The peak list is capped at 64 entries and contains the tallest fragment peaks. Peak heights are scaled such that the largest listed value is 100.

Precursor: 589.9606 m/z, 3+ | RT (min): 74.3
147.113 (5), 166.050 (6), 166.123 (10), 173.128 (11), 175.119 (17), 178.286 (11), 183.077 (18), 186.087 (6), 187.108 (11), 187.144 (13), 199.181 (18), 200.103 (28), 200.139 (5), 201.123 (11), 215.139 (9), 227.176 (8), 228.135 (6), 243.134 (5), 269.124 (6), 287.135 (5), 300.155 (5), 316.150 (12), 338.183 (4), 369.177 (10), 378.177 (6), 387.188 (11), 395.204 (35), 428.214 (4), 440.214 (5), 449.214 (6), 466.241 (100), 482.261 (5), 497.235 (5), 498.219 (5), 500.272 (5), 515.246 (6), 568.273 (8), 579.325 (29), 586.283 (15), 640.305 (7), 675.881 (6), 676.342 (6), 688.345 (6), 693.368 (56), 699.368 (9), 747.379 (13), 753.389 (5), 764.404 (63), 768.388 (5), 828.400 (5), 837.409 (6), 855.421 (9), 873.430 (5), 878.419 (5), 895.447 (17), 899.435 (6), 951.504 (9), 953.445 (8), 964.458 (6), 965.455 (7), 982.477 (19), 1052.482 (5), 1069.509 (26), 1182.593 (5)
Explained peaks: 175.119 is y1 +R; 338.183 is y2 +Y; 395.204 is y3 +G; 466.241 is y4 +A; 579.325 is y5 +I; 693.368 is y6 +N; 764.404 is y7 +A; 895.447 is y8 +M; 982.477 is y9 +S; 1069.509 is y10 +S; 1182.593 is y11 +L; 200.103 is b2 +AQ; 287.135 is b3 +S; 515.246 is b5 +LD; 586.283 is b6 +A; 699.368 is b7 +L; 873.430 is b9 +SS; 378.177 is y3-NH3; 449.214 is y4-NH3; 676.342 is y6-NH3; 747.379 is y7-NH3; 878.419 is y8-NH3; 964.458 is y9-H2O; 965.455 is y9-NH3; 1052.482 is y10-NH3; 183.077 is b2-NH3; 269.124 is b3-H2O; 497.235 is b5-H2O; 498.219 is b5-NH3; 568.273 is b6-H2O; 768.388 is b8-H2O; 855.421 is b9-H2O; 173.128 is int. SL-CO; 186.087 is int. AN; 200.139 is int. NI-CO; 201.123 is int. SL; 228.135 is int. NI; 300.155 is int. LDA; 316.150 is int. SLD; 387.188 is int. SLDA
Assignment: AQSLDALSSMANIAGYR (0.99)
Mods: none
Elemental formula: C74H122N22O26S
Theoretical neutral mass: 1766.8621 Da
Precursor mass error: -1.2 ppm
Share of listed intensity explained: 77%
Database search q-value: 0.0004
Protein match: NAD(P) transhydrogenase subunit alpha (pntA, P07001)
Taxon: Escherichia coli

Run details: Species of origin: Escherichia coli. For digestion, trypsin was used. Measurements were performed with Orbitrap Fusion Lumos as the instrument.